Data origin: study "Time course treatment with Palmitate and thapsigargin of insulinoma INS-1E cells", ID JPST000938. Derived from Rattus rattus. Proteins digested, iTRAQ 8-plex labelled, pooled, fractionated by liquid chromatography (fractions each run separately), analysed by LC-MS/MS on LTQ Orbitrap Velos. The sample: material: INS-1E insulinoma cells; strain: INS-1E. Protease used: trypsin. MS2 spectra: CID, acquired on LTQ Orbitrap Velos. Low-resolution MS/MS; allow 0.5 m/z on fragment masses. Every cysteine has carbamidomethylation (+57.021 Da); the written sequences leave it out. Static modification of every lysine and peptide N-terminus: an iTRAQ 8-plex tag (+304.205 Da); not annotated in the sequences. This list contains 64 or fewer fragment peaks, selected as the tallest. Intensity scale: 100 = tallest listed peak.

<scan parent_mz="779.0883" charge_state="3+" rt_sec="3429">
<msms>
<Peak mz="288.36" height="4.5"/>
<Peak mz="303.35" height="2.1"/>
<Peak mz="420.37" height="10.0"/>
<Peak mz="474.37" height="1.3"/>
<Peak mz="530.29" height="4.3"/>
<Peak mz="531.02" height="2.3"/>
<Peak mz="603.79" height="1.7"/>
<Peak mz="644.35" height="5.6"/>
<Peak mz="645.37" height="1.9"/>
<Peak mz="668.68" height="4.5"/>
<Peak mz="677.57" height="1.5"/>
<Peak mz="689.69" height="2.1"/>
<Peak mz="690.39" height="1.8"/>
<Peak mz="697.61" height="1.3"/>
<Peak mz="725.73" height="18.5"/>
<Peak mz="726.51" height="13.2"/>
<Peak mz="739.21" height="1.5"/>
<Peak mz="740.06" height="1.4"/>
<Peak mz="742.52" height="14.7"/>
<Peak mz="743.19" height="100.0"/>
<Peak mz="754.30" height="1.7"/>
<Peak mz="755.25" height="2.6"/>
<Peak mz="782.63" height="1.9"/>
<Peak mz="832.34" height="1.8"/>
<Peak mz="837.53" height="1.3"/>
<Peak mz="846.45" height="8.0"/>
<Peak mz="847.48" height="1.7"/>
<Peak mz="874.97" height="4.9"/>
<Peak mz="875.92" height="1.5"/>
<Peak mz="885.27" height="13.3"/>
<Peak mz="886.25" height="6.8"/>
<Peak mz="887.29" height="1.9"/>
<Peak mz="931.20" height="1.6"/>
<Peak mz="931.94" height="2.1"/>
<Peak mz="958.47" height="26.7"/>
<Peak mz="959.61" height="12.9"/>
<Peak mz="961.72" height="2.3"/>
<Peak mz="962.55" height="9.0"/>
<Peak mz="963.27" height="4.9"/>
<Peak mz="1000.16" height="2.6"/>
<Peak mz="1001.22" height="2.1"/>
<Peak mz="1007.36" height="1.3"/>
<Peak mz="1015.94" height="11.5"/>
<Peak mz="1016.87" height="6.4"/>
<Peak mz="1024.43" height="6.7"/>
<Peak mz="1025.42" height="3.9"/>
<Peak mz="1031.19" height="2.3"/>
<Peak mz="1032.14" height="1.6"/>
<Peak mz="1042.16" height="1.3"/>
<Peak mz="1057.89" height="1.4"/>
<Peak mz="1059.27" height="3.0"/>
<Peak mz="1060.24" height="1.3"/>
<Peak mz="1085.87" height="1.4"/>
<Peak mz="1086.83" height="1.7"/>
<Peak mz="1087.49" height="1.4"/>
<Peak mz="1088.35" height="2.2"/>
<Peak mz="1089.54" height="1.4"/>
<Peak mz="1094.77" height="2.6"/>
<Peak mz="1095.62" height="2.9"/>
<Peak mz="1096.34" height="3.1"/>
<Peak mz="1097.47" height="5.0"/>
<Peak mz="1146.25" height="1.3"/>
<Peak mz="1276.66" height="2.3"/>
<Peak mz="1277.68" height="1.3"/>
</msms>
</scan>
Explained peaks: 288.36 -> y2+, 885.27 -> y8+, 1276.66 -> y11+, 958.47 -> y16++, 420.37 -> b1+, 530.29 -> b6++, 668.68 -> b8++, 725.73 -> b9++, 846.45 -> b11++, 874.97 -> b12++, 1024.43 -> b15++, 1015.94 -> b15-H2O++ or b15-NH3++, 886.25 -> y8+ M+1, 1277.68 -> y11+ M+1
Candidate: DLQRLEFEDLQGLGELR
Confidence in the match: very strong, 99%
Modifications: only the fixed ones; Theoretical neutral mass: 2334.2486 Da; Precursor error: -2.4 ppm; Backbone bonds with an ion: 7 of 16; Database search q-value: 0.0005; Order not fixed by the main ion series: L2-E6, F7-E8, L10-Q11, L13-E15, L16-R17